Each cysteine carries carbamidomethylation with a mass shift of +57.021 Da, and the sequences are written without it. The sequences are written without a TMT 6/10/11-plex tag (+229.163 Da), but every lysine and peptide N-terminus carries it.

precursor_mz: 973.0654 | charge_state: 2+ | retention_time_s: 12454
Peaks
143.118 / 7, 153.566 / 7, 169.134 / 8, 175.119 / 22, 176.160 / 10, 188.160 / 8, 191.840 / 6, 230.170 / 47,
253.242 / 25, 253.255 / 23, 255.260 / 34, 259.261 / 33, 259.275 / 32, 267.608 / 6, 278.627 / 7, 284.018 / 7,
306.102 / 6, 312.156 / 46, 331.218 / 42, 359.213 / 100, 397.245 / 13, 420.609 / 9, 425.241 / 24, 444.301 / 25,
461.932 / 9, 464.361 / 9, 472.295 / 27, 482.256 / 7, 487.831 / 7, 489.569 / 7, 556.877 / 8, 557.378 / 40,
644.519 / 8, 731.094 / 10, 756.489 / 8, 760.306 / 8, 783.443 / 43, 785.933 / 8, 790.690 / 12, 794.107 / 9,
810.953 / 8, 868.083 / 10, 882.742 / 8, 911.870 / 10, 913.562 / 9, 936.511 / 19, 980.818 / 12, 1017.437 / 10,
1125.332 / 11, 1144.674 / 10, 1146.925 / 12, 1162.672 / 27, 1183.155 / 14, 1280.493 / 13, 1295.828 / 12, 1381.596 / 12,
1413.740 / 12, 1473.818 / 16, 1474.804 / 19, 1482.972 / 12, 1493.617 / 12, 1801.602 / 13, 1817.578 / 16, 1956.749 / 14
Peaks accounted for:
175.119	y1
230.170	intact tag
312.156	internal PVD
331.218	a1
359.213	b1
425.241	internal LPVD
444.301	y4
472.295	b2
557.378	y5
783.443	b5
936.511	y8
1144.674	y10-H2O
1162.672	y10
1473.818	y13
Rank 1: ELPVDIIYTDIVGLR
Confidence: almost certain, 99%
Precursor mass error: +1.4 ppm
Backbone bonds with an ion: 7 of 14
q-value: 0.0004

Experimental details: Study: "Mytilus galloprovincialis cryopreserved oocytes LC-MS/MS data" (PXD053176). Organism: Mytilus galloprovincialis. Sample details: material: oocytes; multiplexed conditions: seawater control, DMSO 1.5 M, ethylene glycol 1.5 M, each cryoprotectant with flash freezing or monitored slow freezing; fraction: 5. Proteins were subjected to digestion with trypsin. Mass spectrometer used: LTQ Orbitrap Elite.